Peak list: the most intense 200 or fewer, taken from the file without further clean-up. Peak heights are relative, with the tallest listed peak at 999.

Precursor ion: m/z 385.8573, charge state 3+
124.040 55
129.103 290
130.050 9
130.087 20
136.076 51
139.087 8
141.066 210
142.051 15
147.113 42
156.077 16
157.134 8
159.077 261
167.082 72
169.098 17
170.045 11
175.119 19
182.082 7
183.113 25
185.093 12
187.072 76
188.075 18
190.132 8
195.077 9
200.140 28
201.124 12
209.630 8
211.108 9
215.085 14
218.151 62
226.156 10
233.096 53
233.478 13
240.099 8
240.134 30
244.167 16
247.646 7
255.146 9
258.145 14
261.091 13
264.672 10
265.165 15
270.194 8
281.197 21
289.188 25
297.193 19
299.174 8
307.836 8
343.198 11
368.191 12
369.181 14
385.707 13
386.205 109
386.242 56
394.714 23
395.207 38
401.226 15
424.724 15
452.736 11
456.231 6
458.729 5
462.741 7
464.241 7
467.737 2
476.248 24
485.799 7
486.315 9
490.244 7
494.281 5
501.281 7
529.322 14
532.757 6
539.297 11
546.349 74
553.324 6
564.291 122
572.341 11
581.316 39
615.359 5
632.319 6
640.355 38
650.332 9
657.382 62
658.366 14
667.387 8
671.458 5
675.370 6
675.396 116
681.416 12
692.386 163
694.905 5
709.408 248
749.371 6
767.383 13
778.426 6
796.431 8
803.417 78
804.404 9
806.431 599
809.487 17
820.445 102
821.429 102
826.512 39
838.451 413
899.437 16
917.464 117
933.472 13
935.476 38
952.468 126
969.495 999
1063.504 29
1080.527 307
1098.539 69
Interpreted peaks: 136.076 -> immonium Y, 159.077 -> a2+, 182.082 -> y1+, 187.072 -> b2+, 188.075 -> b2+ isotope, 233.096 -> int EM-CO, 240.134 -> int EK-H2O, 247.646 -> y3++, 258.145 -> int EK, 261.091 -> int EM, 476.248 -> y7-H2O++, 494.281 -> y3+, 501.281 -> int EKSR, 564.291 -> y4-NH3+, 581.316 -> y4+, 692.386 -> y5-NH3+, 709.408 -> y5+, 820.445 -> y6-H2O+, 821.429 -> y6-NH3+, 838.451 -> y6+, 952.468 -> y7-NH3+, 969.495 -> y7+, 1080.527 -> y8-H2O+, 1098.539 -> y8+
Best match: GEMEKSRRY
Confidence: secure
Alternatives: none close
Elemental formula: C47H78N16O16S
Precursor error: -0.1 ppm
Observed mass: 1154.550 Da
Residues the ladder does not order: none

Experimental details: This sample is of Homo sapiens origin. Proteogenomic study of the MHC class I immunopeptidome of primary non-small cell lung cancer tumors, using sample-specific RNA-seq databases to identify MHC I-associated peptides and classify them as mutated or unmutated tumor antigens. All runs are tumor samples from individual patients, some injected twice, with no treatment or control groups. Experimental condition: material: lung tumor tissue; clinical group: non-small cell lung carcinoma; extract: MHC class I immunoprecipitation (W6/32), eluted peptides. Measurement was carried out with no protease digestion. Instrument of acquisition: orbitrap.